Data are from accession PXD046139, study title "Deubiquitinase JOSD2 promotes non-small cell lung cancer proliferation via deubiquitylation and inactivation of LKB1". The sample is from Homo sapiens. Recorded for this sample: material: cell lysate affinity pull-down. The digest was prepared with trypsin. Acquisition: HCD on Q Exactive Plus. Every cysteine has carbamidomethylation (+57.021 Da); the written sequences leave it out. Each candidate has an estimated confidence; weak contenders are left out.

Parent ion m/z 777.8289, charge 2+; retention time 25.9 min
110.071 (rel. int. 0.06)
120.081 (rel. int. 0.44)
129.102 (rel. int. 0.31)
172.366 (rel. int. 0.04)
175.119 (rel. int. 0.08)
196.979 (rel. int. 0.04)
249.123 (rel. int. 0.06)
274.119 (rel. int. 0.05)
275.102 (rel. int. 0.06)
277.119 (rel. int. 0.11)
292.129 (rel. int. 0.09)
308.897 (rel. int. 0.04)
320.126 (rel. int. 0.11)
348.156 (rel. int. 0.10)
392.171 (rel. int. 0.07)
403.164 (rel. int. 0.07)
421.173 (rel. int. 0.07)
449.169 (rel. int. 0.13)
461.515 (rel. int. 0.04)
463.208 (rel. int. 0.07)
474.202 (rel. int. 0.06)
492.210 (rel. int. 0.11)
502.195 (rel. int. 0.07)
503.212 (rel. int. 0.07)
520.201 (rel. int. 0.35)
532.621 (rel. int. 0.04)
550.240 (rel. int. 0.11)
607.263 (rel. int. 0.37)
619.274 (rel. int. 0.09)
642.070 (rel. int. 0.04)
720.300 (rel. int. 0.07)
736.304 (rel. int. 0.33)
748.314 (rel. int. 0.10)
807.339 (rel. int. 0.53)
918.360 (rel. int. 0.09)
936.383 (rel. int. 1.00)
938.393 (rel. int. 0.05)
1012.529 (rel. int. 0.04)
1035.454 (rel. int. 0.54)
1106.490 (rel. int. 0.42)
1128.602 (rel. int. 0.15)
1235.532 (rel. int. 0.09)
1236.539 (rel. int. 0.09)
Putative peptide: N(deam)GFEAVEAEGSAGCR
Match confidence: secure
Modifications: deamidation on N1
Molecular formula: C62H95N19O26S
Precursor mass error: +1.0 ppm
Matched intensity: 81%
Bond coverage: 11 of 14
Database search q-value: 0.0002
From protein: rRNA N(6)-adenosine-methyltransferase ZCCHC4 (ZCCHC4, Q9H5U6)
Protein positions: 6-20
Taxon: Homo sapiens
Order not shown by the fragments: N1-F3, G13-C14
Peak identities: 120.081 (imm. F) | 175.119 (y1) | 249.123 (int. FE-CO) | 277.119 (int. FE) | 292.129 (a3) | 320.126 (b3) | 348.156 (int. FEA) | 392.171 (y3) | 421.173 (a4) | 449.169 (b4) | 463.208 (y4) | 492.210 (a5) | 502.195 (b5-H2O) | 520.201 (b5) | 550.240 (y5) | 607.263 (y6) | 619.274 (b6) | 736.304 (y7) | 748.314 (b7) | 807.339 (y8) | 936.383 (y9) | 1035.454 (y10) | 1106.490 (y11) | 1235.532 (y12) | 1236.539 (y12 13C)